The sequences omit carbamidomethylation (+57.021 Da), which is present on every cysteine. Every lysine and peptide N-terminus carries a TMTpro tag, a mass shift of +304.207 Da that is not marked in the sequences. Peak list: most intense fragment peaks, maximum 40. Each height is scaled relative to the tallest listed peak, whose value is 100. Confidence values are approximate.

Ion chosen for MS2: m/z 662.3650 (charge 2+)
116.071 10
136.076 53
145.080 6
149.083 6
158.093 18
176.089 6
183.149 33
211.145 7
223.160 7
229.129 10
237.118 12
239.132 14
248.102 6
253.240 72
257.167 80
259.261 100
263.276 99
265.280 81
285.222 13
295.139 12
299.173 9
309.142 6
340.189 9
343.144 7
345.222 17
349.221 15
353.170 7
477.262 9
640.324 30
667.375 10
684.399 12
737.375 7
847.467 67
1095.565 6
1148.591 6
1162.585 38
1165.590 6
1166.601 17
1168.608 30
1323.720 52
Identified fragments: 345.222 y3+ +AVR, 684.399 y6+ +PLE, 847.467 y7+ +Y, 477.262 b2+ +GD, 640.324 b3+ +Y, 737.375 b4+ +P, 158.093 y1-NH3+, 667.375 y6-NH3+, 1323.720 prec+, 136.076 Imm-Y
Interpretation: GDYPLEAVR [near certain]
Mods: only the fixed ones | Stretches of unproven order: G1-D2, L5-E6, A7-R9

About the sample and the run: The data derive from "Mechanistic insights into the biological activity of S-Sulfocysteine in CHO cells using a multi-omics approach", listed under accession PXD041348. Derived from Cricetulus griseus. The sample: run type: fraction series; strain: CHO-K1 GS; material: cells; extract: tryptic peptides, high pH reversed-phase fraction; fraction: fraction 3. Digestion was done with trypsin. Instrument of acquisition: timsTOF Pro.